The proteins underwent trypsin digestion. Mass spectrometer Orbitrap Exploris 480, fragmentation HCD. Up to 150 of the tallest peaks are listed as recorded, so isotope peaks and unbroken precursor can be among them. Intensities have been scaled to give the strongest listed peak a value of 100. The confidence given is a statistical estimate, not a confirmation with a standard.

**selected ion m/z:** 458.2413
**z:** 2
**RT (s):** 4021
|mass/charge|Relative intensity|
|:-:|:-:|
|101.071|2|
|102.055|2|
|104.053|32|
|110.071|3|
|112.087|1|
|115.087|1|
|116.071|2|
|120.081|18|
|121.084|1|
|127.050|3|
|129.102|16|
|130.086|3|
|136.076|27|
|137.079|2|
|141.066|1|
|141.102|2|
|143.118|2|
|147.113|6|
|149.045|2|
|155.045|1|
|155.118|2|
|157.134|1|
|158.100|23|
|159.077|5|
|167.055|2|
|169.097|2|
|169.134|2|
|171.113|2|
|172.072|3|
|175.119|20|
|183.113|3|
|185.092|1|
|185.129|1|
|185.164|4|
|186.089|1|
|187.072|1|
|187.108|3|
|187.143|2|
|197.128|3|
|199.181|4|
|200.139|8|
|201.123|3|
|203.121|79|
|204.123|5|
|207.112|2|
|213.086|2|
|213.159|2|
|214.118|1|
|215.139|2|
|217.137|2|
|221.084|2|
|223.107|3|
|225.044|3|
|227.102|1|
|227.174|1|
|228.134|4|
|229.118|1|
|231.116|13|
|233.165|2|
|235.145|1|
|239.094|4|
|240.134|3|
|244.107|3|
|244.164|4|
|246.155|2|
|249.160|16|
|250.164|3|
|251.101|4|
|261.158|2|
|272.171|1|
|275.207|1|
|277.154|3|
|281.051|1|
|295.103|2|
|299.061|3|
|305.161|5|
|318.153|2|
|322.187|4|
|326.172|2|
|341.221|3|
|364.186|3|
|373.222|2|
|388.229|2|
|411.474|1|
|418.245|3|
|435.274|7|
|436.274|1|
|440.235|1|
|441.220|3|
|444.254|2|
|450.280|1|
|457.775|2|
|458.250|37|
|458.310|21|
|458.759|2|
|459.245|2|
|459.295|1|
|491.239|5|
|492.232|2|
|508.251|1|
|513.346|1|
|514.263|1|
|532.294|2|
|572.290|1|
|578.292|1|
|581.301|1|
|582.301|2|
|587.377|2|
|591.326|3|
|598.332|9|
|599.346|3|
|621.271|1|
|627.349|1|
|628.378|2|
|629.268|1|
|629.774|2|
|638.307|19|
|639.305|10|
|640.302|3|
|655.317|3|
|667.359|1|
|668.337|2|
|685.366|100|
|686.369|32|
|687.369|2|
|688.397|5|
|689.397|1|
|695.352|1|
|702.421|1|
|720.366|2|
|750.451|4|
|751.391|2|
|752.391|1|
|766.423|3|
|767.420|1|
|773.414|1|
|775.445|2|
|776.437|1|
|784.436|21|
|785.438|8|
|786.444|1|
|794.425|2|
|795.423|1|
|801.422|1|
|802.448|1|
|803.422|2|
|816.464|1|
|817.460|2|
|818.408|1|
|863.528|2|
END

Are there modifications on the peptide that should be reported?
No modification to report.

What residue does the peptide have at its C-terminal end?
Arginine, symbol R.

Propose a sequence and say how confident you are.
1. MVSYLFR (99%)

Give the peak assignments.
{"175.119": "y1", "322.187": "y2", "435.274": "y3", "598.332": "y4", "685.366": "y5", "784.436": "y6", "231.116": "b2", "305.161": "y2-NH3", "418.245": "y3-NH3", "667.359": "y5-H2O", "668.337": "y5-NH3", "766.423": "y6-H2O", "203.121": "a2", "169.097": "internal VS-H2O", "187.108": "internal VS", "223.107": "internal SY-CO", "233.165": "internal LF-CO", "249.160": "internal YL-CO", "251.101": "internal SY", "261.158": "internal LF", "277.154": "internal YL", "364.186": "internal SYL", "104.053": "imm. M", "112.087": "imm. R-NH3", "120.081": "imm. F", "136.076": "imm. Y", "121.084": "imm. F iso1", "137.079": "imm. Y iso1", "204.123": "a2 iso1", "250.164": "internal YL-CO iso1", "436.274": "y3 iso1", "686.369": "y5 iso1", "687.369": "y5 iso2", "767.420": "y6-H2O iso1", "785.438": "y6 iso1", "786.444": "y6 iso2"}

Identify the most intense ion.
m/z 685.366, ion y5, the last 5 residues (SYLFR), charge 1+.